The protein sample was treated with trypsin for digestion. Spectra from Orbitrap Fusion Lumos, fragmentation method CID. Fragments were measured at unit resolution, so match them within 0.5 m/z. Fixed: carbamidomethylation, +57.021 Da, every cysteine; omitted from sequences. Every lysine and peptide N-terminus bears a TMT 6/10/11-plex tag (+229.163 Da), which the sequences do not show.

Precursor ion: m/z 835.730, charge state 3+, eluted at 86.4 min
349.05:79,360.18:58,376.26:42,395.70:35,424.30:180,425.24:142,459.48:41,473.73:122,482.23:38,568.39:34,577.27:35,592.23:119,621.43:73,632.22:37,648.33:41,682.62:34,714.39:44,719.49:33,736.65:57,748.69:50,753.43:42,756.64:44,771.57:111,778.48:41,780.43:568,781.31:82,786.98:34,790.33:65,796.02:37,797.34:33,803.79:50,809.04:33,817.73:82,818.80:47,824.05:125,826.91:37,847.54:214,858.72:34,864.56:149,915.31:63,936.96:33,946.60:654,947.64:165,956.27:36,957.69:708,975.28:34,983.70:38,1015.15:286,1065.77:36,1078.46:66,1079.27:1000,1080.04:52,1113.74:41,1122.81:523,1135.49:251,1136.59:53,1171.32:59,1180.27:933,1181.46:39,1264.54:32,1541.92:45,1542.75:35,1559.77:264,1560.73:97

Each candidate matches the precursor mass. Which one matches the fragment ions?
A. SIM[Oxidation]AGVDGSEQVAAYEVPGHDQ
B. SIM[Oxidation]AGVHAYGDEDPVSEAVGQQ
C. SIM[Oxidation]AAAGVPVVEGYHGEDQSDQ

Best fit: C

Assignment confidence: 0.99
Fragment assignments: [(349.05, "y3"), (424.30, "b7^2"), (473.73, "b8^2"), (568.39, "y10^2"), (577.27, "b3"), (592.23, "y5"), (621.43, "b11^2"), (648.33, "b4"), (714.39, "b13^2"), (719.49, "b5"), (771.57, "y14-18^2"), (778.48, "y7"), (780.43, "y14^2"), (786.98, "b14-18^2"), (796.02, "b14^2"), (847.54, "b7"), (864.56, "b15^2"), (915.31, "y8"), (946.60, "b8"), (947.64, "b8 iso1"), (957.69, "b17^2"), (1015.15, "b18^2"), (1078.46, "y9"), (1079.27, "b19^2"), (1122.81, "b20^2"), (1135.49, "y10"), (1136.59, "y10 iso1"), (1180.27, "b21^2"), (1264.54, "y11"), (1559.77, "y14"), (1560.73, "y14 iso1")]